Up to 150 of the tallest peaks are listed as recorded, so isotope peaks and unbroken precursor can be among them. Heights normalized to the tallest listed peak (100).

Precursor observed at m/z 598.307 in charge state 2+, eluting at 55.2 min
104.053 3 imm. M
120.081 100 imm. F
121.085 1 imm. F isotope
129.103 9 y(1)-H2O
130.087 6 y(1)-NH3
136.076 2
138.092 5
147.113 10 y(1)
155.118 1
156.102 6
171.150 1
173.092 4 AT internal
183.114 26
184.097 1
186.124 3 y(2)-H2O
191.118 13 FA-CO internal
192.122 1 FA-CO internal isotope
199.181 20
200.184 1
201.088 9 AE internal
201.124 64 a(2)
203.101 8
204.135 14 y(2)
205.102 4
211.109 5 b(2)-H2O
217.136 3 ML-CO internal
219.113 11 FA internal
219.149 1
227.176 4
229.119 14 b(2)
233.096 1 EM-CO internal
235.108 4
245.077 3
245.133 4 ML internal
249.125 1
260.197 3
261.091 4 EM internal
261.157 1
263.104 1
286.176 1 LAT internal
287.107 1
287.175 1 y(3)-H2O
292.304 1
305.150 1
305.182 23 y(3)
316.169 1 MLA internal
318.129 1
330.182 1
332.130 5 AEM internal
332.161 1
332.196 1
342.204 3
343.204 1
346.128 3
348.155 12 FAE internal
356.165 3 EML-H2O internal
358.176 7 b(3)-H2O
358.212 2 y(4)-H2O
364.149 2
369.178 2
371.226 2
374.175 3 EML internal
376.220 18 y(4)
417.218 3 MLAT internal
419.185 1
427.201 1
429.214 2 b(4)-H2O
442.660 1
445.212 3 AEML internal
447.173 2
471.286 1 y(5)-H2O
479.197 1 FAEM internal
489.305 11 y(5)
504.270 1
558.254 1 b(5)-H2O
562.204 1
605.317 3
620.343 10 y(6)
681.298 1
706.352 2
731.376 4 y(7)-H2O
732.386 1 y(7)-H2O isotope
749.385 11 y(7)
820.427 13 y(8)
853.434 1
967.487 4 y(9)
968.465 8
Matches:
1. EVFAEMLATGK	confident, 99%
PTMs: none | Calculated monoisotopic mass: 1194.5955 Da | Matched intensity: 76% | Precursor neutral mass: 1194.599 Da | Order not fixed by the main ion series: E1-V2
Probably mixed in: LLDFTTDEIK (2+), giving 227.18 -> b(2), 260.20 -> y(2), 342.20 -> b(3), 504.27 -> y(4), 605.32 -> y(5), 853.43 -> y(7), 968.47 -> y(8)

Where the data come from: Recorded for this sample: material: cell pellet. Peptides were generated by digestion with trypsin. The instrument was Q Exactive.